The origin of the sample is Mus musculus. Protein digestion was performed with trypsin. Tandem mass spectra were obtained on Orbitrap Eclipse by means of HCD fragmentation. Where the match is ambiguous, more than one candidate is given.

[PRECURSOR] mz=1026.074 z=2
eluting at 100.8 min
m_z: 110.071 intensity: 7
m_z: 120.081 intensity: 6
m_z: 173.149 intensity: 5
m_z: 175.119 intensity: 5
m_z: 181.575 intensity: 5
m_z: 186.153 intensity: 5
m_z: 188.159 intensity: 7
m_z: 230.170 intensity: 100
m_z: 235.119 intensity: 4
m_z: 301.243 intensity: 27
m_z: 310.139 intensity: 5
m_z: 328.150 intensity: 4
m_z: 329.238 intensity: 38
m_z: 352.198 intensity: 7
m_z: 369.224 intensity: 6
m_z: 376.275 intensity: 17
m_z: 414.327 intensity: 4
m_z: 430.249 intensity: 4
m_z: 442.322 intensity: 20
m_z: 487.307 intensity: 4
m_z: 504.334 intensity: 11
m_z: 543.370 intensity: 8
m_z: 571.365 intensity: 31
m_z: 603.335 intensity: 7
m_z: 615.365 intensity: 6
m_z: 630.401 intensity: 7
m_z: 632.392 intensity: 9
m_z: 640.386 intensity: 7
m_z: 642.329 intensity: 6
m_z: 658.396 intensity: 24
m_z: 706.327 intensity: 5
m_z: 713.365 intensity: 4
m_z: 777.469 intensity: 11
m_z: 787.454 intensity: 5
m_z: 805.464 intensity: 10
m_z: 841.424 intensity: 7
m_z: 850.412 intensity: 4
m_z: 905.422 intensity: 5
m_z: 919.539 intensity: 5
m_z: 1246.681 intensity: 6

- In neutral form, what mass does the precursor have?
  First m/z − 1.00728, then × 2: 2050.133 Da.

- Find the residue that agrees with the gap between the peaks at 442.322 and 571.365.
  The step is 129.043; glutamate (E) has residue mass 129.043 and matches it.

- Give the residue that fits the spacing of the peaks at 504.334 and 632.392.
  Delta = 128.058; match: glutamine (Q) (residue mass 128.059).

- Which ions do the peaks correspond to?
  376.275 [y1 +K[+229.1629]], 504.334 [y2 +Q], 632.392 [y3 +Q], 919.539 [y6 +SSI], 1246.681 [y9 +PTE], 329.238 [b1 +[+229.1629]-V], 442.322 [b2 +L], 571.365 [b3 +E], 658.396 [b4 +S], 805.464 [b5 +F], 487.307 [y2-NH3], 615.365 [y3-NH3], 640.386 [b4-H2O], 787.454 [b5-H2O], 301.243 [a1], 414.327 [a2], 543.370 [a3], 630.401 [a4], 777.469 [a5], 310.139 [int(PTE-H2O)], 328.150 [int(PTE)], 120.081 [F immonium], 230.170 [intact tag]

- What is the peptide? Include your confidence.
  1) [+229.1629]-VLESFPTESSIQQK[+229.1629] | 0.99

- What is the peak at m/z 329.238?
  That peak, m/z 329.238, is b1: the first residue (V), charge 1+.